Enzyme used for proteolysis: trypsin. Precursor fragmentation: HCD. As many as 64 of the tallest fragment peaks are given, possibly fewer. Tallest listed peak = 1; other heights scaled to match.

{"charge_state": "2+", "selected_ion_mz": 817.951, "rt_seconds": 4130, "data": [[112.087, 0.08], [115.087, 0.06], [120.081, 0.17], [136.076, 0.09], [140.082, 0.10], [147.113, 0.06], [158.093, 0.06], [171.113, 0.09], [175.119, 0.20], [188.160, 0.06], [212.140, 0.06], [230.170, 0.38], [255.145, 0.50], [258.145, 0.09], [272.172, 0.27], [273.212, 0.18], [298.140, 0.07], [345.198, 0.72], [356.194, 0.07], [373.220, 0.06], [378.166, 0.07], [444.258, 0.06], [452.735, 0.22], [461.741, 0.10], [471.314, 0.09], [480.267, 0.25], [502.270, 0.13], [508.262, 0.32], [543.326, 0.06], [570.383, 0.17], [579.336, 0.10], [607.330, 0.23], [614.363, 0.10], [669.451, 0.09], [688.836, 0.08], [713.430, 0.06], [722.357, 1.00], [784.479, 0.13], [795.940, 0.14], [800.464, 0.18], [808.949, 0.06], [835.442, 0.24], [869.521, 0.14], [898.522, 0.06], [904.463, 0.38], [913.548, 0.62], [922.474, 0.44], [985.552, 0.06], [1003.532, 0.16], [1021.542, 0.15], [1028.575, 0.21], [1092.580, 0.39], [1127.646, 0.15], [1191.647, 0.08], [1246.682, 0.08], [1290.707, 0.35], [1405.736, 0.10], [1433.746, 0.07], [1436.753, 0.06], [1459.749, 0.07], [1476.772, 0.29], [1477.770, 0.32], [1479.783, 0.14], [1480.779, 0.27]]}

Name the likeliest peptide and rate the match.
#1 (+229.16)-DYVDISVAVATPR (prob. 99%)

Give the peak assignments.
112.087 is imm. R-NH3, 136.076 is imm. Y, 158.093 is y(1)-NH3, 171.113 is int. VA, 175.119 is y(1), 230.170 is tag ion, 255.145 is y(2)-NH3, 258.145 is int. SVA, 272.172 is y(2), 345.198 is b(1), 356.194 is y(3)-NH3, 373.220 is y(3), 378.166 is int. YVD, 444.258 is y(4), 480.267 is a(2), 508.262 is b(2), 543.326 is y(5), 579.336 is a(3), 607.330 is b(3), 614.363 is y(6), 713.430 is y(7), 722.357 is b(4), 800.464 is y(8), 808.949 is p-H2O^2, 835.442 is b(5), 904.463 is b(6)-H2O, 913.548 is y(9), 922.474 is b(6), 1003.532 is b(7)-H2O, 1021.542 is b(7), 1028.575 is y(10), 1092.580 is b(8), 1127.646 is y(11), 1191.647 is b(9), 1290.707 is y(12)

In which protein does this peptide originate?
Dihydrolipoyllysine-residue succinyltransferase component of 2-oxoglutarate dehydrogenase complex, mitochondrial (Dlst, Q9VGQ1), residues 328 to 340.

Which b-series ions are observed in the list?
b1, b2, b3, b4, b5, b6, b7, b8 and b9.

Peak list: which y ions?
y1, y2, y3, y4, y5, y6, y7, y8, y9, y10, y11 and y12.